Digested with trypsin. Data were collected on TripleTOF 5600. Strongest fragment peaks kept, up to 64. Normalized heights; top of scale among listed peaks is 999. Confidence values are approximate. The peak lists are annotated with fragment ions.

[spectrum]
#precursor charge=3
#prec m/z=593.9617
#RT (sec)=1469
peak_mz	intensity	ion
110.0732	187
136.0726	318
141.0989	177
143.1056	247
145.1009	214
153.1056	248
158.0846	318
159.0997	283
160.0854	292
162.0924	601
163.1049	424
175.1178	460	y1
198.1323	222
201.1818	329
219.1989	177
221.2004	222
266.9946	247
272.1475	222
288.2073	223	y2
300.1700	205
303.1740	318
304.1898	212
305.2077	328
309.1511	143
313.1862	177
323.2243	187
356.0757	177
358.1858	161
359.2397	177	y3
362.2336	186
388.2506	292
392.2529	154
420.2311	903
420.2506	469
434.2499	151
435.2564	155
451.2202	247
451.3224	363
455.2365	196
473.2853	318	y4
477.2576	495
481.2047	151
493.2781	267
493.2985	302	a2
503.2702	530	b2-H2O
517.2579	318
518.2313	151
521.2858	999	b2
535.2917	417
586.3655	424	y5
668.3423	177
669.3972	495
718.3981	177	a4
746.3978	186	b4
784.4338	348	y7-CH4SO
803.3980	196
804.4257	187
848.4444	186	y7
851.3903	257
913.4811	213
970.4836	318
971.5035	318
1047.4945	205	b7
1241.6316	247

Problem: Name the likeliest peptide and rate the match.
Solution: [iTRAQ8plex]-DTPQGEDM[Oxidation]LNAIR
Est. probability: 99%

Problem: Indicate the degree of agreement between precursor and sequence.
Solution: m/z calculated: 593.9665. Resulting error: -8.0 ppm.